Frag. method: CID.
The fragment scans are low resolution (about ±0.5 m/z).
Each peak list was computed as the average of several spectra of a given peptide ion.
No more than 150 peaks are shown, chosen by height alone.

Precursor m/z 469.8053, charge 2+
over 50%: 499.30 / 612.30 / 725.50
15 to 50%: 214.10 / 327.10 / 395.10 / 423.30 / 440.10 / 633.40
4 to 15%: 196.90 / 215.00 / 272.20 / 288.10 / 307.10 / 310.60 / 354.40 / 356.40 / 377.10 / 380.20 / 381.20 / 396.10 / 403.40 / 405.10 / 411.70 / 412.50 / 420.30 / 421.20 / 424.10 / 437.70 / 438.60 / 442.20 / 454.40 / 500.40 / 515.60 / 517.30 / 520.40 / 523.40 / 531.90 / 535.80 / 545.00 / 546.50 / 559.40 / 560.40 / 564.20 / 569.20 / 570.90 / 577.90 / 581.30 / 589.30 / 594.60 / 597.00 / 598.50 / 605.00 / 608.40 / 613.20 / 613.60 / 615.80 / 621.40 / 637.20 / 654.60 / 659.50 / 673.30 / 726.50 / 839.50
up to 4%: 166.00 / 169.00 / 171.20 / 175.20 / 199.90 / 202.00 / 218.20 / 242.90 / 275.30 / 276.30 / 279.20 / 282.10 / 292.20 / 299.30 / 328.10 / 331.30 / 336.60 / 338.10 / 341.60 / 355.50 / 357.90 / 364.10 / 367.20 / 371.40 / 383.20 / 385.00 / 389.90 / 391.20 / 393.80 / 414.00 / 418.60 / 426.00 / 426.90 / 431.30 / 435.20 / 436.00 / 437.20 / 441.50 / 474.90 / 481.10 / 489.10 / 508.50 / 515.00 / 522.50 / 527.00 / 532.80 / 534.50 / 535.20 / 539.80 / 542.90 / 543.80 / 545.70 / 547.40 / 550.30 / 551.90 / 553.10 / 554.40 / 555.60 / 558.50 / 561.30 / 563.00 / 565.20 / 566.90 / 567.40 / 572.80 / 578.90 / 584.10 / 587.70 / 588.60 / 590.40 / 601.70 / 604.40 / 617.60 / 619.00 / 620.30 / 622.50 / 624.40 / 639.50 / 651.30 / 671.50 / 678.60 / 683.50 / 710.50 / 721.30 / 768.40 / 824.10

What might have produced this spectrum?
VNIIPAIAK [99%]

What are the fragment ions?
214.10 b(2)+ | 218.20 y(2)+ | 327.10 b(3)+ | 331.30 y(3)+ | 423.30 b(4)-NH3+ | 499.30 y(5)+ | 500.40 y(5)+ isotope | 608.40 b(6)+ | 612.30 y(6)+ | 613.20 y(6)+ isotope | 725.50 y(7)+ | 726.50 y(7)+ isotope | 839.50 y(8)+

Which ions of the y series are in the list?
y2, y3, y5, y6, y7 and y8.